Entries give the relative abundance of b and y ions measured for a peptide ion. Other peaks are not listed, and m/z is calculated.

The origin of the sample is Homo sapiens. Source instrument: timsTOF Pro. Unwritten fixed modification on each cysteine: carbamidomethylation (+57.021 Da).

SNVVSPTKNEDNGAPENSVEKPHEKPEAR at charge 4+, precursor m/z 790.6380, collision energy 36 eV
202.082 <970> <b2>; 246.156 <599> <y2>; 301.151 <247> <b3>; 400.219 <95> <b4>;
433.728 <561> <y7²⁺>; 472.251 <219> <y4>; 482.254 <247> <y8²⁺>; 487.251 <476> <b5>;
546.301 <809> <y9²⁺>; 600.346 <304> <y5>; 610.823 <999> <y10²⁺>; 660.357 <485> <y11²⁺>;
671.815 <485> <b13²⁺>; 703.873 <419> <y12²⁺>; 707.334 <485> <b14²⁺>; 760.894 <219> <y13²⁺>;
820.382 <200> <b16²⁺>; 825.416 <342> <y14²⁺>; 866.448 <114> <y7>; 873.942 <799> <y15²⁺>;
927.489 <323> <b9>; 937.971 <228> <y17²⁺>; 963.501 <219> <y8>; 1052.506 <228> <y19²⁺>;
1056.532 <238> <b10>; 1174.049 <599> <y21²⁺>; 1280.599 <247> <b24²⁺>

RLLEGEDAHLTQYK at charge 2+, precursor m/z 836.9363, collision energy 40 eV
310.176 <330> <y2>; 383.277 <374> <b3>; 438.235 <964> <y3>; 512.319 <478> <b4>;
539.282 <547> <y4>; 569.341 <330> <b5>; 652.366 <313> <y5>; 698.383 <426> <b6>;
789.425 <599> <y6>; 813.410 <452> <b7>; 860.462 <530> <y7>; 884.447 <634> <b8>;
1021.506 <999> <b9>; 1134.590 <226> <b10>; 1161.553 <374> <y10>; 1235.638 <365> <b11>;
1290.596 <87> <y11>

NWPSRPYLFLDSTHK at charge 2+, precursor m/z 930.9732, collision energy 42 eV
284.172 <536> <y2>; 385.219 <305> <y3>; 398.182 <789> <b3>; 472.251 <484> <y4>;
587.278 <999> <y5>; 641.315 <747> <b5>; 700.362 <105> <y6>; 847.431 <242> <y7>;
1220.631 <452> <y10>; 1274.668 <568> <b10>; 1389.695 <231> <b11>; 1560.817 <105> <y13>

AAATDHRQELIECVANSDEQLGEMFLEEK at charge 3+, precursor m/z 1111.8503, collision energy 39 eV
518.282 <480> <y4>; 547.273 <126> <b10²⁺>; 668.336 <341> <b12²⁺>; 796.391 <329> <y6>;
870.393 <506> <y15²⁺>; 890.426 <126> <b16²⁺>; 982.455 <164> <y8>; 991.455 <999> <b18²⁺>;
1055.977 <594> <b19²⁺>; 1093.538 <126> <b10>; 1095.539 <126> <y9>; 1120.006 <139> <b20²⁺>;
1177.548 <278> <y20²⁺>; 1206.623 <506> <b11>; 1269.580 <430> <b23²⁺>; 1352.640 <531> <y11>;
1465.176 <278> <b26²⁺>; 1668.742 <506> <y14>

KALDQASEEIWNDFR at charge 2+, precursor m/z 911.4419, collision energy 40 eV
322.187 <999> <y2>; 428.250 <333> <b4>; 556.309 <506> <b5>; 627.346 <306> <b6>;
714.378 <546> <b7>; 737.337 <653> <y5>; 850.421 <293> <y6>; 972.463 <133> <b9>;
979.463 <586> <y7>; 1085.547 <146> <b10>; 1108.506 <173> <y8>; 1195.538 <133> <y9>;
1266.575 <413> <y10>; 1500.697 <280> <b13>

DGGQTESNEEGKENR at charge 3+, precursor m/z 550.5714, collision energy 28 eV
273.653 <300> <y4²⁺>; 289.162 <264> <y2>; 358.136 <274> <b4>; 418.204 <269> <y3>;
431.207 <321> <y7²⁺>; 459.183 <72> <b5>; 488.228 <259> <y8²⁺>; 531.744 <999> <y9²⁺>;
546.299 <155> <y4>; 596.265 <424> <y10²⁺>; 603.321 <735> <y5>; 646.789 <579> <y11²⁺>;
710.819 <145> <y12²⁺>; 732.363 <476> <y6>; 739.329 <264> <y13²⁺>; 861.406 <248> <y7>;
975.449 <114> <y8>; 1062.481 <171> <y9>

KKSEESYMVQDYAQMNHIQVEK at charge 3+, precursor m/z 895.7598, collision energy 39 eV
276.155 <999> <y2>; 375.224 <162> <y3>; 503.282 <500> <y4>; 541.763 <312> <b9²⁺>;
563.787 <524> <y9²⁺>; 599.306 <699> <y10²⁺>; 602.314 <125> <b5>; 616.366 <287> <y5>;
802.380 <637> <y13²⁺>; 867.468 <500> <y7>; 909.906 <500> <b15²⁺>; 983.450 <300> <b8>;
998.509 <537> <y8>; 1082.519 <612> <b9>; 1156.028 <275> <b19²⁺>; 1205.562 <125> <b20²⁺>

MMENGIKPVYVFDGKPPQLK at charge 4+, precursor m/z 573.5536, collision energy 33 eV
485.308 <625> <y4>; 500.751 <104> <b9²⁺>; 515.290 <747> <y9²⁺>; 563.195 <443> <b5>;
582.361 <999> <y5>; 646.356 <321> <y11²⁺>; 767.477 <113> <y7>; 882.504 <443> <y8>;
1000.495 <252> <b9>; 1029.573 <269> <y9>; 1128.641 <174> <y10>; 1291.704 <321> <y11>

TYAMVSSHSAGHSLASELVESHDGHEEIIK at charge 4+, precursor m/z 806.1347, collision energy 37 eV
336.155 <999> <b3>; 439.197 <255> <b8²⁺>; 467.196 <652> <b4>; 502.324 <846> <y4>;
582.786 <133> <y10²⁺>; 615.272 <449> <b12²⁺>; 631.366 <377> <y5>; 647.307 <112> <y11²⁺>;
658.788 <673> <b13²⁺>; 696.841 <500> <y12²⁺>; 750.849 <133> <b15²⁺>; 753.383 <581> <y13²⁺>;
817.905 <214> <y14²⁺>; 825.446 <133> <y7>; 861.421 <326> <y15²⁺>; 896.939 <255> <y16²⁺>;
915.428 <214> <b18²⁺>; 964.962 <245> <b19²⁺>; 996.997 <622> <y18²⁺>; 1077.532 <387> <y9>;
1173.072 <336> <y22²⁺>; 1229.537 <265> <b12>

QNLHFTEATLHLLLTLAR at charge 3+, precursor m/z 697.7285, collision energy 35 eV
243.109 <107> <b2>; 246.156 <349> <y2>; 356.193 <466> <b3>; 359.240 <262> <y3>;
371.188 <534> <b6²⁺>; 460.288 <485> <y4>; 468.803 <466> <y8²⁺>; 493.252 <213> <b4>;
573.372 <844> <y5>; 575.869 <495> <y10²⁺>; 578.293 <640> <b10²⁺>; 611.388 <262> <y11²⁺>;
640.320 <233> <b5>; 646.823 <572> <b11²⁺>; 686.456 <999> <y6>; 703.365 <359> <b12²⁺>;
726.433 <340> <y13²⁺>; 741.368 <650> <b6>; 799.540 <126> <y7>; 799.967 <252> <y14²⁺>;
868.496 <504> <y15²⁺>; 923.515 <204> <b16²⁺>; 925.038 <475> <y16²⁺>; 936.599 <524> <y8>;
941.448 <213> <b8>; 982.060 <194> <y17²⁺>; 1042.495 <320> <b9>; 1155.579 <320> <b10>;
1221.768 <107> <y11>

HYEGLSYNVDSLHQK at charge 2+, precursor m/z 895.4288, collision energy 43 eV
275.171 <443> <y2>; 301.130 <505> <b2>; 412.230 <783> <y3>; 430.172 <999> <b3>;
487.194 <113> <b4>; 525.314 <546> <y4>; 600.278 <237> <b5>; 612.346 <113> <y5>;
687.310 <216> <b6>; 727.373 <577> <y6>; 826.442 <113> <y7>; 850.373 <402> <b7>;
940.485 <309> <y8>; 964.416 <258> <b8>; 1063.484 <453> <b9>; 1103.548 <237> <y9>;
1178.511 <278> <b10>; 1190.580 <299> <y10>; 1265.543 <330> <b11>; 1360.686 <113> <y12>;
1378.627 <103> <b12>; 1489.728 <340> <y13>; 1515.686 <103> <b13>

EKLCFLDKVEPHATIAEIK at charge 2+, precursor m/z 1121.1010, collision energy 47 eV
258.145 <210> <b2>; 260.197 <543> <y2>; 371.229 <596> <b3>; 389.239 <350> <y3>;
460.277 <736> <y4>; 573.361 <386> <y5>; 674.408 <841> <y6>; 678.328 <666> <b5>;
745.445 <386> <y7>; 882.504 <911> <y8>; 906.439 <999> <b7>; 979.557 <473> <y9>;
1034.534 <789> <b8>; 1108.600 <596> <y10>; 1133.602 <824> <b9>; 1262.645 <946> <b10>

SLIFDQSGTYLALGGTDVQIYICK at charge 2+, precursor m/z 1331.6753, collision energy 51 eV
201.123 <562> <b2>; 307.143 <989> <y2>; 314.207 <270> <b3>; 420.228 <520> <y3>;
461.276 <759> <b4>; 576.303 <479> <b5>; 583.291 <958> <y4>; 696.375 <718> <y5>;
704.361 <458> <b6>; 791.393 <260> <b7>; 824.433 <999> <y6>; 949.463 <104> <b9>;
1038.529 <531> <y8>; 1112.526 <125> <b10>; 1139.577 <552> <y9>; 1196.598 <239> <y10>;
1225.610 <291> <b11>; 1253.620 <104> <y11>; 1296.647 <333> <b12>; 1366.703 <739> <y12>;
1409.731 <364> <b13>; 1437.741 <541> <y13>; 1466.753 <104> <b14>; 1550.825 <541> <y14>

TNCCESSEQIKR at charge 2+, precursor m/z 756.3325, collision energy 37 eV
303.214 <128> <y2>; 376.129 <349> <b3>; 416.298 <999> <y3>; 536.159 <476> <b4>;
544.357 <488> <y4>; 665.202 <395> <b5>; 673.399 <616> <y5>; 760.431 <604> <y6>;
839.266 <755> <b7>; 847.463 <558> <y7>; 968.308 <593> <b8>; 976.506 <674> <y8>;
1136.536 <395> <y9>; 1209.451 <116> <b10>; 1296.567 <360> <y10>